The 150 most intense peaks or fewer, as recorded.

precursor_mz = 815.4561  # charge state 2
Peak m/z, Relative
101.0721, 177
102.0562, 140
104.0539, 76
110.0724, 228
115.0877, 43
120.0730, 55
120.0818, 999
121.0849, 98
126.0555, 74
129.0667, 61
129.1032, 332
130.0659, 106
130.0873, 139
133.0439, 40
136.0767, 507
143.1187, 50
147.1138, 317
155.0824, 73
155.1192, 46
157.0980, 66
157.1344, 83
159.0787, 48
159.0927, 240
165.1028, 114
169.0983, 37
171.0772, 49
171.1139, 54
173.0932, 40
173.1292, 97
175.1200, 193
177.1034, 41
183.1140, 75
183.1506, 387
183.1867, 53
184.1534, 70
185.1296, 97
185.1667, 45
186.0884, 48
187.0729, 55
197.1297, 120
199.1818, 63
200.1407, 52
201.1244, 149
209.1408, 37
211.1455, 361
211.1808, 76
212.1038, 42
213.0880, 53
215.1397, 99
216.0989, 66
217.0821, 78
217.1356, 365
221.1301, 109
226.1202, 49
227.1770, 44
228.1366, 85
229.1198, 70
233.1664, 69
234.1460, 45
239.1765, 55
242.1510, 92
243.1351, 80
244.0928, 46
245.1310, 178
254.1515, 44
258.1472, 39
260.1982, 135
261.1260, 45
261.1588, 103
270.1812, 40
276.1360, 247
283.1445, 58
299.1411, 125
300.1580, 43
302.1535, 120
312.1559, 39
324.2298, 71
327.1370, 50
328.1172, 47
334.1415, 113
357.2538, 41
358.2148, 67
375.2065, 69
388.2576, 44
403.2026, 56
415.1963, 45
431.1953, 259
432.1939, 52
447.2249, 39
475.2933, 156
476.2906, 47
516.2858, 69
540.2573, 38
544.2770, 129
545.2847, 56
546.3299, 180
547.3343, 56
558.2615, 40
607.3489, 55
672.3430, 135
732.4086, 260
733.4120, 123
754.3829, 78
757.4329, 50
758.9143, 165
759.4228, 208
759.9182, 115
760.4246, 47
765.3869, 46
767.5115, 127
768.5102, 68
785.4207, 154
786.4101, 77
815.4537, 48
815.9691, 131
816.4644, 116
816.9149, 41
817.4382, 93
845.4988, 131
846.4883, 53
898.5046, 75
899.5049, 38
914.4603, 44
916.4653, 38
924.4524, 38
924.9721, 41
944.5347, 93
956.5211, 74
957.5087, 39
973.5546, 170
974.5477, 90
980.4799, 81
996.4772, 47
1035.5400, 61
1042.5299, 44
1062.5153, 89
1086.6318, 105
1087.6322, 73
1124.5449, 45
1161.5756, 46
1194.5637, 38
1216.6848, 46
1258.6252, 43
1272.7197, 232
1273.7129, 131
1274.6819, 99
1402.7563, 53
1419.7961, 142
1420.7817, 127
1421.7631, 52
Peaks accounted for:
147.11 → y1 +K
260.20 → y2 +L
388.26 → y3 +Q
475.29 → y4 +S
546.33 → y5 +A
732.41 → y6 +W
845.50 → y7 +I
973.55 → y8 +Q
1086.63 → y9 +I
1272.72 → y11 +GE
1419.80 → y12 +F
758.91 → y13^2 +P
211.15 → b2 +IP
358.21 → b3 +F
544.28 → b5 +GE
785.42 → b7 +IQ
898.50 → b8 +I
129.10 → y1-H2O
130.09 → y1-NH3
956.52 → y8-NH3
1402.76 → y12-NH3
183.15 → a2
516.29 → a5
757.43 → a7
815.45 → precursor^2
300.16 → int(GEI)
302.15 → int(PFG)
334.14 → int(FGE)
431.20 → int(PFGE)
447.22 → int(FGEI)
672.34 → int(PFGEIQ)
101.07 → imm(Q)
102.06 → imm(E)
120.08 → imm(F)
159.09 → imm(W)
121.08 → imm(F) iso1
184.15 → a2 iso1
545.28 → b5 iso1
547.33 → y5 iso1
733.41 → y6 iso1
759.42 → y13^2 iso1
759.92 → y13^2 iso2
760.42 → y13^2 iso3
899.50 → b8 iso1
1087.63 → y9 iso1
1273.71 → y11 iso1
Leading candidate: IPFGEIQIWASQLK (99%)
Modified residues: none
Elemental formula: C78H120N18O20
Precursor error: +3.1 ppm
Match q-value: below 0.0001
Source protein: Mitochondrial group I intron splicing factor CCM1 (CAALFM_C113010WA, A0A1D8PFL0)
Residues: 615-628
Organism: Candida albicans
Measured neutral mass: 1628.898 Da

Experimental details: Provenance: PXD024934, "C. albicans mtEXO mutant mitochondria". organism=Candida albicans. Conditions of this sample: material: isolated mitochondria; extract: FASP trypsin digest. Proteolytic enzyme: trypsin. Spectra were acquired by HCD fragmentation; the instrument was LTQ Orbitrap Elite.